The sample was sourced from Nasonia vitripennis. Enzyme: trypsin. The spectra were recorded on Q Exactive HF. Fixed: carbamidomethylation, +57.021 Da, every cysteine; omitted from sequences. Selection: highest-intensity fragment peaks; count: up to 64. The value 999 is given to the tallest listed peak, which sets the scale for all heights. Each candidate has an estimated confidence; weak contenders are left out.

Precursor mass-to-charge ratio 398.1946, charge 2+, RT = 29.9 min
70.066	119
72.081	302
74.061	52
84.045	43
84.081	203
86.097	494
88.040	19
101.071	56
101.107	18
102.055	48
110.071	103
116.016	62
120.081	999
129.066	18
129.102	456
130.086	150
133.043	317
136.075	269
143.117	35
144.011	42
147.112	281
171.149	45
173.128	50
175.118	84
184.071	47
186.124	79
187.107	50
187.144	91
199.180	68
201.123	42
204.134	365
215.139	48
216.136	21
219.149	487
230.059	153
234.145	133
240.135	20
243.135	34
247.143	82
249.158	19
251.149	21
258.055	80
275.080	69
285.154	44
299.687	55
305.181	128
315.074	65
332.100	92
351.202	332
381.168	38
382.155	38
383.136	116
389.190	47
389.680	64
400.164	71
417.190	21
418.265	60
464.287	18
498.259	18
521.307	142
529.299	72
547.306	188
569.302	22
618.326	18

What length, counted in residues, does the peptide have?
7 residues long.

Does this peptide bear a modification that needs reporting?
Modifications to report: none.

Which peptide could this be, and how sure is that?
#1 CNGIFGK [secure, 99%]

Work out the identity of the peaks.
{"147.112": "y(1)", "204.134": "y(2)", "351.202": "y(3)", "464.287": "y(4)", "521.307": "y(5)", "275.080": "b(2)", "332.100": "b(3)", "129.102": "y(1)-H2O", "130.086": "y(1)-NH3", "186.124": "y(2)-H2O", "187.107": "y(2)-NH3", "618.326": "y(6)-NH3", "258.055": "b(2)-NH3", "315.074": "b(3)-NH3", "133.043": "a(1)", "389.190": "prec-H2O++", "389.680": "prec-NH3++", "285.154": "internal NGI", "84.081": "imm. K-NH3", "86.097": "imm. L/I", "101.107": "imm. K", "120.081": "imm. F"}